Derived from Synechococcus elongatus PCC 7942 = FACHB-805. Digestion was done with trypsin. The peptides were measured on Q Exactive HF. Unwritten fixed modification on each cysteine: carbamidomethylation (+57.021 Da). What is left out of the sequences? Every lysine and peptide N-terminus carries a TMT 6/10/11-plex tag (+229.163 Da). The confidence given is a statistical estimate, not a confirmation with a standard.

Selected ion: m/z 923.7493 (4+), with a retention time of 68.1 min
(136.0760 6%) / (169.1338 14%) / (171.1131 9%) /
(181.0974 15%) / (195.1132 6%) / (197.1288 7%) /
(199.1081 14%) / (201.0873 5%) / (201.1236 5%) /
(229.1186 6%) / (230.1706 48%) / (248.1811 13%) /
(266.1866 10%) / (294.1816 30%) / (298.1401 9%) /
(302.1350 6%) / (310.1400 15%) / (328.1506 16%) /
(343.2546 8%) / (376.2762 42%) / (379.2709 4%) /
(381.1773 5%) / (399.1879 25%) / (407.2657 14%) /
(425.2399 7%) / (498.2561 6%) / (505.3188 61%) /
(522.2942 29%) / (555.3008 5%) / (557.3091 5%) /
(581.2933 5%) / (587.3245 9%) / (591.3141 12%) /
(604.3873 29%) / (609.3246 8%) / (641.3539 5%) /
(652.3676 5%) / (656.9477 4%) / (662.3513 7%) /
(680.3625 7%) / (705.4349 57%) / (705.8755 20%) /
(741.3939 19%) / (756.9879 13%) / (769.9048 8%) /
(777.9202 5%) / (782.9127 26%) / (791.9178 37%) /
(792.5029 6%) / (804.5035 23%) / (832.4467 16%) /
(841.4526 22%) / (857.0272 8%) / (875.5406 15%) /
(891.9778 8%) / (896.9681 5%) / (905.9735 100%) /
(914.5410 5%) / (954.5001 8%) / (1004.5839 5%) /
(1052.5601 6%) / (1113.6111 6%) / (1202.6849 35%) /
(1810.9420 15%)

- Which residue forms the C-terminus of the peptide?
  The residue is lysine (K).

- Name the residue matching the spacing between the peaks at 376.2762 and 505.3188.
  Observed 129.0426, residue mass 129.0426, matched to glutamate (E).

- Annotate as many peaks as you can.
  376.28 = y1 +K, 505.32 = y2 +E, 604.39 = y3 +V, 705.43 = y4 +T, 804.50 = y5 +V, 875.54 = y6 +A, 1004.58 = y7 +E, 1202.68 = y9 +PT, 587.32 = b3 +EID, 1113.61 = b8, 557.31 = b8(2+), 641.35 = b10(2+) +PA, 705.88 = b11(2+) +E, 741.39 = b12(2+) +A, 791.92 = b13(2+) +T, 841.45 = b14(2+) +V, 1810.94 = b15 +E, 905.97 = b15(2+), 954.50 = b16(2+) +P, 1052.56 = b18(2+) +PV, 294.18 = y3-NH3(2+), 782.91 = b13-H2O(2+), 832.45 = b14-H2O(2+), 896.97 = b15-H2O(2+), 169.13 = int PV-CO, 171.11 = int AV, 181.10 = int TP-H2O, 195.11 = int PP, 197.13 = int PV, 199.11 = int TP, 201.09 = int AE, 201.12 = int TV, 229.12 = int ID, 298.14 = int PAE, 302.14 = int EAT, 310.14 = int PTE-H2O, 328.15 = int PTE, 399.19 = int TPAE, 407.27 = int PPVL, 425.24 = int PVLD, 498.26 = int PTEAV, 522.29 = int PPVLD, 609.32 = int PPVLDS, 230.17 = cleaved tag

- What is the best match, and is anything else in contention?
  EIDRTPATPAEATVEPPVLDSAPTEAVTVEK
ID confidence: 0.98

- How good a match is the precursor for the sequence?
  Theory gives m/z 923.7475; the error is then +1.9 ppm.

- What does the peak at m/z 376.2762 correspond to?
  The signal at m/z 376.2762 corresponds to y1, namely the last residue (K), charge 1+.